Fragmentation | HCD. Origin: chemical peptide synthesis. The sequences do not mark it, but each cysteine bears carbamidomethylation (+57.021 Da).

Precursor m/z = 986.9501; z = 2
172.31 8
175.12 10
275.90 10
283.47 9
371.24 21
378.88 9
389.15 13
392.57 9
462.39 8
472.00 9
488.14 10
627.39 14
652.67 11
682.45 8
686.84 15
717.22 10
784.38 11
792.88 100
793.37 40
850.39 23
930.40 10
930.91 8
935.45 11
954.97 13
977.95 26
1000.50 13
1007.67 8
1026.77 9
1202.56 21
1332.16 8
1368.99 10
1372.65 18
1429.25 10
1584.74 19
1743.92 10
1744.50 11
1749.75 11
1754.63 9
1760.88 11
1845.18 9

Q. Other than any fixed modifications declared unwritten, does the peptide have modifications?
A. Nope.

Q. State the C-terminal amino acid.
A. The residue is arginine (R).

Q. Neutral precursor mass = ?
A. It comes to 1971.886 Da, via (m/z − 1.00728) × 2.

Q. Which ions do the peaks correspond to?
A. y14(2+) = 792.88; precursor-18(2+) = 977.95; y15(2+) = 850.39; y3 = 371.24; y10 = 1202.56; y14 = 1584.74; y12(2+) = 686.84; y5 = 627.39; b3 = 389.15; y8 = 1000.50; y16(2+) = 930.40; y1 = 175.12; internal-CDPD = 488.14

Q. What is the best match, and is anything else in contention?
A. LCDPDGLSDEEDQKPVR, probability 99%

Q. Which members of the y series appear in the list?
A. y1, y3, y5, y8, y10, y12, y14, y15 and y16.